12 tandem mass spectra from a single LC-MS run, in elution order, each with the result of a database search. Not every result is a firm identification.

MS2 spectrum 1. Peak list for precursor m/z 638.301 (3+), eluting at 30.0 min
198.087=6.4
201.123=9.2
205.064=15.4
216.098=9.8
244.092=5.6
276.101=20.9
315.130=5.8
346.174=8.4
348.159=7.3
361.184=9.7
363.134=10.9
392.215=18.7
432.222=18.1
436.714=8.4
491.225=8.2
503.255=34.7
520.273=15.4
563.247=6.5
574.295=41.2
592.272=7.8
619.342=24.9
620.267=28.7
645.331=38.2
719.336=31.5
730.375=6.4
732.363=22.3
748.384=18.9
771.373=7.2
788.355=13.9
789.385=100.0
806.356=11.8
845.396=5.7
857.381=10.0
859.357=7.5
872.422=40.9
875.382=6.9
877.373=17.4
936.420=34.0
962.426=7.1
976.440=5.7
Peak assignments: no ion series assigned
Top candidate: no peptide assigned
Part of the spectrum fits: SIM(ox)QSAGDAVM(ox)GSAAAAGER/3 at m/z 637.96, with 201.123 (b2+) | 348.159 (b3+) | 361.184 (y3+) | 432.222 (y4+) | 503.255 (y5+) | 563.247 (b5+) | 574.295 (y6+) | 645.331 (y7+) | 732.363 (y8+) | 789.385 (y9+) | 877.373 (b9+) | 936.420 (y10+) | 976.440 (b10+)

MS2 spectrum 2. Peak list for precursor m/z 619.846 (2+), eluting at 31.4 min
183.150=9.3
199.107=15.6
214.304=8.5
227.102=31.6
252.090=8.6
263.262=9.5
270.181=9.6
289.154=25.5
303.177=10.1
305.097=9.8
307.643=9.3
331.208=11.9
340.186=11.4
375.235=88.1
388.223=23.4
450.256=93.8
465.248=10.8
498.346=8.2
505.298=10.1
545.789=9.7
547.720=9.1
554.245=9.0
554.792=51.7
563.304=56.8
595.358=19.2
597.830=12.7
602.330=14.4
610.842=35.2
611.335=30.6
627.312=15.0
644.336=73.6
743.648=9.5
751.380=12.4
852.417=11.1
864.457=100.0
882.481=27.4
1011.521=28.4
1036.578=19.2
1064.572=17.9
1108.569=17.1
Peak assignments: no ion series assigned
Top candidate: unidentified

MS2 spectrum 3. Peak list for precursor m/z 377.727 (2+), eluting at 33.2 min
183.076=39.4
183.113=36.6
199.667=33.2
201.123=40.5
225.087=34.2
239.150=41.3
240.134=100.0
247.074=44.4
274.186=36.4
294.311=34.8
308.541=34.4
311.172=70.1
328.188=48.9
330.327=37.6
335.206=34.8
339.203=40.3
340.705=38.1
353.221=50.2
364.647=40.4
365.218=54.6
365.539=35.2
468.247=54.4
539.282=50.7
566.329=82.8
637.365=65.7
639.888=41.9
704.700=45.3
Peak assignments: no ion series assigned
Top candidate: no peptide assigned

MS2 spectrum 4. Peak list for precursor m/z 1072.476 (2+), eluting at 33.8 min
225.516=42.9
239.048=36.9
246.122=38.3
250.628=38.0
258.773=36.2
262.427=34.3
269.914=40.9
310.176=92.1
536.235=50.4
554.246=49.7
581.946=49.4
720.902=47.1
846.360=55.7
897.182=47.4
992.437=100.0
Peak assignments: 310.176 (y2+ +YK) | 554.246 (y4+ +ED) | 536.235 (y4-H2O+)
Top candidate: TSQNSELNNM(ox)QDLVEDYK (0.60)

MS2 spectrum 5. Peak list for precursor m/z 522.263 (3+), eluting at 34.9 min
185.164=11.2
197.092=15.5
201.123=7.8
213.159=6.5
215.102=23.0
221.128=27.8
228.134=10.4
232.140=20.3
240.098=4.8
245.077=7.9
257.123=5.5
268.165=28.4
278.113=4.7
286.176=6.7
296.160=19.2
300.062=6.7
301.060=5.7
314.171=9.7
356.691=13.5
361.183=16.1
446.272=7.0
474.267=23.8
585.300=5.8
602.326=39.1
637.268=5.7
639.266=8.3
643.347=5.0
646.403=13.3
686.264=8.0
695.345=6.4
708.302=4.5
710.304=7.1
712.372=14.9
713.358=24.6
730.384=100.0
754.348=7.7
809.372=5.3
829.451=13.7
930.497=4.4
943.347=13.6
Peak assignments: 646.403 (y5+) | 221.128 (a2+)
Top candidate: TFPDNTQDPVRFK (0.60)

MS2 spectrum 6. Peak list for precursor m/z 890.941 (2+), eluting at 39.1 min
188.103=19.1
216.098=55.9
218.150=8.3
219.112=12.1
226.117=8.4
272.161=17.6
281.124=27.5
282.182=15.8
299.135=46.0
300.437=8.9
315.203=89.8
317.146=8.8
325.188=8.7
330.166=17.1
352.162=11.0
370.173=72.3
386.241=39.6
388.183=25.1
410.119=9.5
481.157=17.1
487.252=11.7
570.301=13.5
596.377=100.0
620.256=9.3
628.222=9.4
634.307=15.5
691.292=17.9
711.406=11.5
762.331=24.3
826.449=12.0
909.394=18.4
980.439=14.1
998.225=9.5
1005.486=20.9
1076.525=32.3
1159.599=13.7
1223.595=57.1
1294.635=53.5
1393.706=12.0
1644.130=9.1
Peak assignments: no ion series assigned
Top candidate: unknown

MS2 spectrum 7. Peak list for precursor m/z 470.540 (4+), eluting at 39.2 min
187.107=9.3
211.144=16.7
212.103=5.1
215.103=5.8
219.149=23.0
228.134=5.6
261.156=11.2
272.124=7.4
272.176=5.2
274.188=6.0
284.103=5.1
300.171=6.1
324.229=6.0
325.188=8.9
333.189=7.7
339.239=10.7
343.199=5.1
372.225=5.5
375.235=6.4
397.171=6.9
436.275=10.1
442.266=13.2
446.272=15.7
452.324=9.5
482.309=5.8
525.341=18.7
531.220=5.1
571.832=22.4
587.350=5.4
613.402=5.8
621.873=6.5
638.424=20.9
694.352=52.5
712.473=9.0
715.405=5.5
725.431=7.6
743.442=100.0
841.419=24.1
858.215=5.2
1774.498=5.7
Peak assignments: no ion series assigned
Top candidate: none found
Part of the spectrum fits: SVKPLIVNGVKPSIATVR/4 at m/z 470.29, with 187.107 (b2+) | 274.188 (y2+) | 375.235 (y3+) | 446.272 (y4+) | 525.341 (b5+) | 638.424 (b6+) | 743.442 (y7+)

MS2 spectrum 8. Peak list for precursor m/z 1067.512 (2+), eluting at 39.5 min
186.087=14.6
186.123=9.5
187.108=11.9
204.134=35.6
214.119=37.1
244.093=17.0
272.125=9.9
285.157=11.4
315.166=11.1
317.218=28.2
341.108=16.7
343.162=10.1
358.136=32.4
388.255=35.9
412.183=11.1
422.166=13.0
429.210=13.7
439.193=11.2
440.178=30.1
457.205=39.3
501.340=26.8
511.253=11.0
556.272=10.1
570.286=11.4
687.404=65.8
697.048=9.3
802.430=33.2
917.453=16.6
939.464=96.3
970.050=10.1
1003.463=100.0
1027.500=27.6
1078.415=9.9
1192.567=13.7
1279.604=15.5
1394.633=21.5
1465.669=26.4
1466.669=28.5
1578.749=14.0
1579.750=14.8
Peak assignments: no ion series assigned
Top candidate: unassigned
Part of the spectrum fits: VNAGDVLADSSSTDNGELALGK/2 at m/z 1067.02, with 204.134 (y2+) | 214.119 (b2+) | 285.157 (b3+) | 317.218 (y3+) | 388.255 (y4+) | 457.205 (b5+) | 501.340 (y5+) | 556.272 (b6+) | 687.404 (y7+)

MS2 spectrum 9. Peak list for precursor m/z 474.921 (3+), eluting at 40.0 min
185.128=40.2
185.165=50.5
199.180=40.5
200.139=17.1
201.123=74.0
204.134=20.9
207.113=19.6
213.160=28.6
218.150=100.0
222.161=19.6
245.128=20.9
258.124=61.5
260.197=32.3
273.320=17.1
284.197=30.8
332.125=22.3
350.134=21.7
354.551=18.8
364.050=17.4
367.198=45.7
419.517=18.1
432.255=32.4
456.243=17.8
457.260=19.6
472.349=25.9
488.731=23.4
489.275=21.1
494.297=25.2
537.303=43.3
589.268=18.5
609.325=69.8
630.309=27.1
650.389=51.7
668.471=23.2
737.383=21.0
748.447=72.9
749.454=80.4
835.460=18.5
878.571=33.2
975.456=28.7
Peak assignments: 260.197 (y2+ +LK) | 204.134 (y3++ +F) | 494.297 (y4+ +S) | 609.325 (y5+ +D) | 201.123 (b2+ +IS) | 630.309 (b6+)
Top candidate: ISKDDAALDSFLK (0.85)

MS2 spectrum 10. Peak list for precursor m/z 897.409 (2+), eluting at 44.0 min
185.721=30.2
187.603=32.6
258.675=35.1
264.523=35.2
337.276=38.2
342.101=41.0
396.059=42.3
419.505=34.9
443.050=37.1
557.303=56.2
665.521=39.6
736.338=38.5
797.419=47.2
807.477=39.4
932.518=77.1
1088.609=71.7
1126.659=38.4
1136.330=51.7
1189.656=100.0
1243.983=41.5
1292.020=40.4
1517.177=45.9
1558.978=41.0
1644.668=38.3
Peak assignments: no ion series assigned
Top candidate: none found

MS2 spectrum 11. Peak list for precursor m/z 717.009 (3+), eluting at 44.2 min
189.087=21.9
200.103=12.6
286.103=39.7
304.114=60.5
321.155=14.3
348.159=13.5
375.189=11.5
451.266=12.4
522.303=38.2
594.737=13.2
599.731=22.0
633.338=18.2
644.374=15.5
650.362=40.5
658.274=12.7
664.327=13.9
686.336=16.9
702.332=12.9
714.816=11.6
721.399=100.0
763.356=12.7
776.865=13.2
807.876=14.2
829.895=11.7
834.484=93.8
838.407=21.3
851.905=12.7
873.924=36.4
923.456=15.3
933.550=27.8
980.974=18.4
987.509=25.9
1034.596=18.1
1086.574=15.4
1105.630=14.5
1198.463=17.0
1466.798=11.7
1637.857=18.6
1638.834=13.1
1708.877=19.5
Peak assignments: no ion series assigned
Top candidate: unassigned

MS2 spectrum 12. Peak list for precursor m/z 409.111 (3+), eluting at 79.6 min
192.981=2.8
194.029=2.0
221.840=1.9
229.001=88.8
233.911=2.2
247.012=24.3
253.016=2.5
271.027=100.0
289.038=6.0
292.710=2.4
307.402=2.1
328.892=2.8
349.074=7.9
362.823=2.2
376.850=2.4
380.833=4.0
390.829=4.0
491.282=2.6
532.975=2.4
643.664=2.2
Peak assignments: no ion series assigned
Top candidate: none found

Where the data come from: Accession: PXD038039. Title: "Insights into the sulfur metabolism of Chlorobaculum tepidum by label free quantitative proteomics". Source organism: Chlorobaculum tepidum TLS. Label-free proteomics of the green sulfur bacterium Chlorobaculum tepidum at different metabolic states: sulfur production (10 h), start (20 h) and end (40 h) of sulfur consumption after incubation. Whole cell lysates and purified extracellular sulfur globules were analysed. Sample details: material: extracellular sulfur globules; time: 20 hours post incubation. Cleaved with trypsin. Fragmentation by HCD.